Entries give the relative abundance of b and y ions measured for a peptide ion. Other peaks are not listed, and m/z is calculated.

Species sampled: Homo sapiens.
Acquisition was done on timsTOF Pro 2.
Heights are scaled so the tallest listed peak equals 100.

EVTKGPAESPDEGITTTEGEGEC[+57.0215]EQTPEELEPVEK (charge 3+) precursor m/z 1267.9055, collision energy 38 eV
mz=1560.1721; ab=71; id=y28²⁺
mz=1346.0950; ab=46; id=y24²⁺
mz=1316.5637; ab=80; id=b25²⁺
mz=1298.6475; ab=66; id=y11
mz=1107.9979; ab=51; id=b22²⁺
mz=1069.5411; ab=63; id=y9
mz=980.4280; ab=63; id=y17²⁺
mz=899.4469; ab=49; id=b9
mz=714.4033; ab=85; id=y6
mz=705.8410; ab=97; id=b14²⁺
mz=601.3192; ab=58; id=y5
mz=472.2766; ab=100; id=y4

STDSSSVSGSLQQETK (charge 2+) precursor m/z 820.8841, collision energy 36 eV
mz=1494.6554; ab=9; id=b15
mz=1337.6543; ab=36; id=y13
mz=1264.5652; ab=32; id=b13
mz=1250.6223; ab=63; id=y12
mz=1163.5902; ab=42; id=y11
mz=1136.5066; ab=10; id=b12
mz=1076.5582; ab=9; id=y10
mz=977.4898; ab=100; id=y9
mz=890.4578; ab=67; id=y8
mz=833.4363; ab=18; id=y7
mz=808.3319; ab=9; id=b9
mz=751.3104; ab=9; id=b8
mz=746.4043; ab=89; id=y6
mz=664.2784; ab=86; id=b7
mz=633.3203; ab=45; id=y5
mz=565.2100; ab=48; id=b6
mz=505.2617; ab=10; id=y4
mz=478.1780; ab=31; id=b5
mz=391.1460; ab=44; id=b4
mz=248.1605; ab=43; id=y2

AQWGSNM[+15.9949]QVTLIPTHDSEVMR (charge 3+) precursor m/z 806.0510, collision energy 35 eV
mz=1497.7729; ab=11; id=y13
mz=1398.7046; ab=11; id=y12
mz=1345.6569; ab=19; id=b12
mz=1297.6569; ab=11; id=y11
mz=1232.5729; ab=5; id=b11
mz=1184.5729; ab=20; id=y10
mz=1121.5170; ab=13; id=b20²⁺
mz=1119.4888; ab=18; id=b10
mz=1109.0250; ab=95; id=y19²⁺
mz=1071.4888; ab=71; id=y9
mz=1018.4411; ab=31; id=b9
mz=1015.9854; ab=78; id=y18²⁺
mz=987.4746; ab=100; id=y17²⁺
mz=974.4360; ab=25; id=y8
mz=943.9586; ab=39; id=y16²⁺
mz=919.3727; ab=35; id=b8
mz=886.9371; ab=32; id=y15²⁺
mz=873.3883; ab=35; id=y7
mz=813.4194; ab=18; id=y14²⁺
mz=791.3141; ab=24; id=b7
mz=749.3901; ab=31; id=y13²⁺
mz=736.3294; ab=35; id=y6
mz=699.8560; ab=34; id=y12²⁺
mz=649.3321; ab=36; id=y11²⁺
mz=644.2787; ab=10; id=b6
mz=621.3025; ab=20; id=y5
mz=592.7900; ab=58; id=y10²⁺
mz=536.2480; ab=92; id=y9²⁺
mz=530.2358; ab=12; id=b5
mz=487.7216; ab=36; id=y8²⁺
mz=443.2037; ab=43; id=b4
mz=437.1978; ab=5; id=y7²⁺
mz=405.2278; ab=23; id=y3
mz=386.1823; ab=46; id=b3

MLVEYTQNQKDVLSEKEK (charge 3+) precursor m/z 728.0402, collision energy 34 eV
mz=1107.5139; ab=32; id=b9
mz=1075.5994; ab=17; id=y9
mz=1026.0364; ab=40; id=y17²⁺
mz=969.4944; ab=64; id=y16²⁺
mz=947.5044; ab=25; id=y8
mz=919.9601; ab=100; id=y15²⁺
mz=855.4388; ab=60; id=y14²⁺
mz=832.4775; ab=29; id=y7
mz=825.4138; ab=36; id=b14²⁺
mz=773.9072; ab=26; id=y13²⁺
mz=733.4091; ab=6; id=y6
mz=675.8215; ab=35; id=b11²⁺
mz=659.3541; ab=48; id=y11²⁺
mz=636.3062; ab=15; id=b5
mz=620.3250; ab=43; id=y5
mz=474.2558; ab=37; id=y8²⁺
mz=473.2428; ab=32; id=b4
mz=404.2504; ab=28; id=y3
mz=344.2002; ab=47; id=b3
mz=245.1318; ab=46; id=b2

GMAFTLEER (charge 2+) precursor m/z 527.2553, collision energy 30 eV
mz=996.4819; ab=4; id=y8
mz=865.4414; ab=100; id=y7
mz=794.4043; ab=81; id=y6
mz=647.3359; ab=74; id=y5
mz=546.2882; ab=73; id=y4
mz=508.2224; ab=23; id=b5
mz=433.2041; ab=16; id=y3
mz=407.1747; ab=18; id=b4
mz=304.1616; ab=12; id=y2
mz=260.1064; ab=18; id=b3

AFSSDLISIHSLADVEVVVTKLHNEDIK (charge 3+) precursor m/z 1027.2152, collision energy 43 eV
mz=1523.8428; ab=13; id=y13
mz=1071.5469; ab=79; id=b10
mz=1005.0493; ab=33; id=y18²⁺
mz=996.5472; ab=61; id=y8
mz=942.4911; ab=38; id=b18²⁺
mz=904.9913; ab=83; id=y16²⁺
mz=811.9592; ab=77; id=y14²⁺
mz=762.4250; ab=100; id=y13²⁺
mz=621.2878; ab=99; id=b6

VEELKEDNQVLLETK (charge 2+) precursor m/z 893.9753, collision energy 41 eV
mz=1539.7900; ab=11; id=b13
mz=1429.7897; ab=42; id=y12
mz=1410.7474; ab=68; id=b12
mz=1316.7056; ab=23; id=y11
mz=1188.6107; ab=28; id=y10
mz=1184.5793; ab=70; id=b10
mz=1059.5681; ab=10; id=y9
mz=944.5411; ab=49; id=y8
mz=843.4094; ab=47; id=b7
mz=830.4982; ab=43; id=y7
mz=603.3712; ab=68; id=y5
mz=471.2449; ab=51; id=b4
mz=377.2031; ab=38; id=y3
mz=358.1609; ab=100; id=b3

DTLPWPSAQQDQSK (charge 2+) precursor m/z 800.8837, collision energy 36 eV
mz=1271.6014; ab=13; id=y11
mz=1239.5641; ab=12; id=b11
mz=1174.5487; ab=6; id=y10
mz=996.4785; ab=22; id=b9
mz=988.4694; ab=100; id=y9
mz=891.4166; ab=54; id=y8
mz=868.4199; ab=46; id=b8
mz=804.3846; ab=30; id=y7
mz=733.3475; ab=13; id=y6
mz=710.3508; ab=43; id=b6
mz=613.2980; ab=99; id=b5
mz=605.2889; ab=30; id=y5
mz=427.2187; ab=39; id=b4
mz=362.2034; ab=35; id=y3
mz=330.1660; ab=33; id=b3
mz=234.1448; ab=21; id=y2

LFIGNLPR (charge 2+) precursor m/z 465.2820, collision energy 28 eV
mz=816.4727; ab=30; id=y7
mz=669.4042; ab=100; id=y6
mz=556.3202; ab=42; id=y5
mz=545.3082; ab=1; id=b5
mz=499.2987; ab=12; id=y4
mz=431.2653; ab=4; id=b4
mz=385.2558; ab=3; id=y3
mz=272.1717; ab=4; id=y2
mz=261.1598; ab=10; id=b2

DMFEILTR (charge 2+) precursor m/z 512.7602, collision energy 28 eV
mz=909.4863; ab=26; id=y7
mz=778.4457; ab=100; id=y6
mz=631.3774; ab=46; id=y5
mz=523.1857; ab=30; id=b4
mz=502.3347; ab=38; id=y4
mz=394.1431; ab=10; id=b3
mz=389.2507; ab=10; id=y3
mz=276.1666; ab=30; id=y2
mz=247.0747; ab=10; id=b2

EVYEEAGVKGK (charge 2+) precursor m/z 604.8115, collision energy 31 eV
mz=980.5048; ab=57; id=y9
mz=817.4414; ab=100; id=y8
mz=688.3988; ab=89; id=y7
mz=559.3562; ab=13; id=y6
mz=431.2976; ab=99; id=y4
mz=332.2292; ab=89; id=y3

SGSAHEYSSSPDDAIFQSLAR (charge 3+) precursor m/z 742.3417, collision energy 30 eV
mz=1391.5345; ab=15; id=b14
mz=1319.6591; ab=7; id=y12
mz=1232.6270; ab=3; id=y11
mz=1205.4706; ab=17; id=b12
mz=1135.5742; ab=14; id=y10
mz=1025.9531; ab=7; id=b20²⁺
mz=1020.5472; ab=12; id=y9
mz=997.4661; ab=18; id=y18²⁺
mz=993.3908; ab=14; id=b10
mz=933.8925; ab=23; id=b18²⁺
mz=906.3588; ab=23; id=b9
mz=905.5203; ab=18; id=y8
mz=890.3765; ab=11; id=b17²⁺
mz=834.4832; ab=22; id=y7
mz=826.3472; ab=17; id=b16²⁺
mz=819.3268; ab=15; id=b8
mz=752.8130; ab=30; id=b15²⁺
mz=747.3652; ab=16; id=y14²⁺
mz=732.2947; ab=13; id=b7
mz=721.3992; ab=100; id=y6
mz=703.8492; ab=15; id=y13²⁺
mz=696.2709; ab=59; id=b14²⁺
mz=660.7524; ab=25; id=b13²⁺
mz=660.3331; ab=26; id=y12²⁺
mz=616.8171; ab=32; id=y11²⁺
mz=603.2389; ab=18; id=b12²⁺
mz=574.3307; ab=42; id=y5
mz=453.2638; ab=25; id=y8²⁺
mz=446.2722; ab=15; id=y4
mz=440.1888; ab=15; id=b5
mz=417.7452; ab=17; id=y7²⁺
mz=361.2032; ab=17; id=y6²⁺
mz=246.1561; ab=11; id=y2

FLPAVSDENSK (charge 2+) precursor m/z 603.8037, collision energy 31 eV
mz=946.4476; ab=100; id=y9
mz=849.3948; ab=33; id=y8
mz=778.3577; ab=32; id=y7
mz=679.2893; ab=27; id=y6
mz=592.2573; ab=17; id=y5
mz=528.3181; ab=27; id=b5
mz=477.2303; ab=21; id=y4
mz=429.2496; ab=30; id=b4
mz=261.1598; ab=33; id=b2